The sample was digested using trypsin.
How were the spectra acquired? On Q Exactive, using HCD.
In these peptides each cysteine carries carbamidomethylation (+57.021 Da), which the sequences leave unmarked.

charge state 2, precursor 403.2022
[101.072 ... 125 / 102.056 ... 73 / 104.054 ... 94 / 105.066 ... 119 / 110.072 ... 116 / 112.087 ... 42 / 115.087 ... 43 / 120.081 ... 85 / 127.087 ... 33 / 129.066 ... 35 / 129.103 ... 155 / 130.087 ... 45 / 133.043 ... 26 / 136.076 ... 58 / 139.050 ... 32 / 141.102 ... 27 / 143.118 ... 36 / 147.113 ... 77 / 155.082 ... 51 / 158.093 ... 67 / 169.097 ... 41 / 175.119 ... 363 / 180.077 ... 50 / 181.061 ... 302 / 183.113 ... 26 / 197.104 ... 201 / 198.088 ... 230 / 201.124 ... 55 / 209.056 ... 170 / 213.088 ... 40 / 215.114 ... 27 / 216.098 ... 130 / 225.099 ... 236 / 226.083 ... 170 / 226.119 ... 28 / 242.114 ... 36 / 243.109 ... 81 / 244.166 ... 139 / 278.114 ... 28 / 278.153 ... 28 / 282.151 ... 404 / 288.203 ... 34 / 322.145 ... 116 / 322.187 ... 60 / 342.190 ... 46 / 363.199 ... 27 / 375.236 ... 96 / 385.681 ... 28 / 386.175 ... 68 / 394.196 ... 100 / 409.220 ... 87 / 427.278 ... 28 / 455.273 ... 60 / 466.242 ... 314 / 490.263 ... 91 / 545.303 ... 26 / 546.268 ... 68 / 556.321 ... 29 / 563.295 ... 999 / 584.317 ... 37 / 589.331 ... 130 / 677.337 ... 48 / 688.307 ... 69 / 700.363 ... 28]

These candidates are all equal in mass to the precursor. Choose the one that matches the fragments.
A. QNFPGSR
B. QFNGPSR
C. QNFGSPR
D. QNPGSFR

Candidate D. The matched b and y ions number 5 for A, 2 for B, 5 for C and 8 for D.

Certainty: 0.99
Annotated peaks: 175.12 (y1); 322.19 (y2); 409.22 (y3); 466.24 (y4); 563.30 (y5); 282.15 (y5 2+); 677.34 (y6); 243.11 (b2); 158.09 (y1-NH3); 546.27 (y5-NH3); 225.10 (b2-H2O); 226.08 (b2-NH3); 101.07 (a1); 215.11 (a2); 394.20 (p-H2O 2+); 127.09 (int. PG-CO); 155.08 (int. PG); 242.11 (int. PGS); 112.09 (immonium R-NH3); 120.08 (immonium F)